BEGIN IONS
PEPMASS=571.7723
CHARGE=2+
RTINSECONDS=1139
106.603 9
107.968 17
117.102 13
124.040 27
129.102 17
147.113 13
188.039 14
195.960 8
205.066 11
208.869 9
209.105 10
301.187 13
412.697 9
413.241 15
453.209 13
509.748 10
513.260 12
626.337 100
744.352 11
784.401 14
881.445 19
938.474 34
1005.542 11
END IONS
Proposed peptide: GM[+15.9949]GPGTPAGYGR[+6.0201]
P(correct): 0.85
Other possibilities: none
Theoretical neutral mass: 1141.5282 Da
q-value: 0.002
From protein: Splicing factor, proline- and glutamine-rich (SFPQ, P23246)
Species: Homo sapiens
Observed mass: 1141.530 Da
Residues the ladder does not order: G1-M2, G5-T6, P7-R12
Ions assigned: [(626.34, "y6"), (784.40, "y8"), (881.45, "y9"), (938.47, "y10"), (205.07, "b2"), (453.21, "b6-CH4SO")]

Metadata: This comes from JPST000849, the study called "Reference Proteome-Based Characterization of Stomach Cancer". Source organism: Homo sapiens. Sample conditions: strain: MKN-74; material: cells; health: stomach cancer; fraction: fraction 7. Proteolysis: trypsin. Data were collected with HCD fragmentation on Q Exactive.